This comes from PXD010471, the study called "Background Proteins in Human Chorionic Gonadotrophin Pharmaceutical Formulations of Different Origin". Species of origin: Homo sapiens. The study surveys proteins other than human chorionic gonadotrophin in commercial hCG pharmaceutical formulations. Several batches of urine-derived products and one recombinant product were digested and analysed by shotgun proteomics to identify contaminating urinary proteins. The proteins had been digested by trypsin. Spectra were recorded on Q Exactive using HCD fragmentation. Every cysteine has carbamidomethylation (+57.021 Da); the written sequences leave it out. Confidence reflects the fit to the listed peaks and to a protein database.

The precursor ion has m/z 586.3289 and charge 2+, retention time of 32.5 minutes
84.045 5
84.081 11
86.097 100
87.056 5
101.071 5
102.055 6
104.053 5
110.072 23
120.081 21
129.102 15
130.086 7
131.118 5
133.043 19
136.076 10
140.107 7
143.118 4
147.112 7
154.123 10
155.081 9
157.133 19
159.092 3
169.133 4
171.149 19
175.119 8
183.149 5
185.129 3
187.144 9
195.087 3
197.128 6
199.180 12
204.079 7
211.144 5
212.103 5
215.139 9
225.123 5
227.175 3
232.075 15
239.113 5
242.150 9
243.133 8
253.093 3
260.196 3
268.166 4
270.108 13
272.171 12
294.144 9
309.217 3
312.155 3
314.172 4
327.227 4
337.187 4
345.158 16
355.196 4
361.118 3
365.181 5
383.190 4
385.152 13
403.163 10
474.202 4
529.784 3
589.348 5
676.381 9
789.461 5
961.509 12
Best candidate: LPGDLSGLFPR
How sure: 0.99
Calculated mass: 1170.6397 Da
Explained intensity: 36%
Bonds covered: 8 of 10
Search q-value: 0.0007
Specificity: one end was not made by the enzyme
Residues the ladder does not order: G7-F9
Interpreted peaks:
86.097,imm(L/I)
120.081,imm(F)
175.119,y1
183.149,a2
211.144,b2
268.166,b3
270.108,internal-PGD
272.171,y2
355.196,a4
365.181,b4-H2O
383.190,b4
529.784,y10²⁺
589.348,y5
676.381,y6
789.461,y7
961.509,y9